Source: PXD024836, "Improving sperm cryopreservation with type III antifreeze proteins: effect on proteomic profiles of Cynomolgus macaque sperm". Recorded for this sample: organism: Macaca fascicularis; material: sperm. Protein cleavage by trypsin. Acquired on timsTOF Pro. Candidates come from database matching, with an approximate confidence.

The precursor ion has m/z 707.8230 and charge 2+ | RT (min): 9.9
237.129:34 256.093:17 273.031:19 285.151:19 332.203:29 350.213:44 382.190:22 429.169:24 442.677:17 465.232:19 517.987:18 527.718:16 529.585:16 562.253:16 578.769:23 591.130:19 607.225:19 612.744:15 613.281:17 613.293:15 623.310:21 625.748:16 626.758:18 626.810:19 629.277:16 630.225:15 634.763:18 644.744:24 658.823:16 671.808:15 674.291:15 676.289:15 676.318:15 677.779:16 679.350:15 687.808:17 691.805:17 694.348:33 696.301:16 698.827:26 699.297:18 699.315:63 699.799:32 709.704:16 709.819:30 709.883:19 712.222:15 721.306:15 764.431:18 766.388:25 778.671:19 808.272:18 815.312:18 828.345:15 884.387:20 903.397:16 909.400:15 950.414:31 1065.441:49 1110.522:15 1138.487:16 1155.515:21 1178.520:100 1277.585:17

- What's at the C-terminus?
  Lysine (K)

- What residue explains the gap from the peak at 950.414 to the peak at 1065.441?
  Subtraction gives 115.027, which matches the residue mass of asparagine (N) with deamidation (115.027).

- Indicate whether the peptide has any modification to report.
  Yes, it is modified: deamidation on N4.

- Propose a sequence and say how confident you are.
  HVIN[Deamidated]SAAAQMEDK (99%)

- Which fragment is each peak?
  b2 = 237.129 | b3-H2O = 332.203 | b3 = 350.213 | b4 = 465.232 | b6 = 623.310 | b12++ = 634.763 | b7 = 694.348 | precursor-H2O++ = 698.827 | precursor-NH3++ = 699.315 | y6 = 721.306 | y9 = 950.414 | y10 = 1065.441 | y11 = 1178.520 | y12 = 1277.585